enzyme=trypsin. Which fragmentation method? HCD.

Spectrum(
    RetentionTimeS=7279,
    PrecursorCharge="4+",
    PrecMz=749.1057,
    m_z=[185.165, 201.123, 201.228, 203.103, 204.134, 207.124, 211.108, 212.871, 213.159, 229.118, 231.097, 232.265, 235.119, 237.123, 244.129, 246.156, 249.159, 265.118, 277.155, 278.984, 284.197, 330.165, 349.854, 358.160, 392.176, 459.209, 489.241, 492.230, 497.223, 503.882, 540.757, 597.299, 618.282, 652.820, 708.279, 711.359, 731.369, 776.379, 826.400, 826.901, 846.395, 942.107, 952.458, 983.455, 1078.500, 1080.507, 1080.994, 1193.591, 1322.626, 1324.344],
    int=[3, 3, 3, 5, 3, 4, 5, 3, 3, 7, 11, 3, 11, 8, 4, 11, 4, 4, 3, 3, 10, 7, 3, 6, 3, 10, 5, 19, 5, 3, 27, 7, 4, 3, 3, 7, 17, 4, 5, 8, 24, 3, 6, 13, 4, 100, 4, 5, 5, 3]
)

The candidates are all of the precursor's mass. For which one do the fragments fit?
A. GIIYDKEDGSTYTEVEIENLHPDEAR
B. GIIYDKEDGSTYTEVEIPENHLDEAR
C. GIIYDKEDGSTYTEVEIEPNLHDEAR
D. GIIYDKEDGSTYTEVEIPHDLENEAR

GIIYDKEDGSTYTEVEIPHDLENEAR (D).

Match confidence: almost certain
Assignments:
201.12 → int EV-CO
203.10 → int TE-CO
207.12 → int PH-CO
211.11 → int EV-H2O
229.12 → int EV
231.10 → int TE
235.12 → int PH
237.12 → int TY-CO
244.13 → int DK
246.16 → y2
249.16 → int IY-CO
265.12 → int TY
277.16 → int IY
284.20 → b3
330.17 → int TEV
358.16 → int EVE
459.21 → int TEVE
489.24 → y4
492.23 → y8²⁺
540.76 → y9²⁺
597.30 → y10²⁺
618.28 → y5
652.82 → y11-H2O²⁺
711.36 → y12²⁺
731.37 → y6
826.40 → y14²⁺
826.90 → y14²⁺ iso1
846.40 → y7
983.46 → y8
1078.50 → b10
1080.51 → y9
1193.59 → y10
1322.63 → y11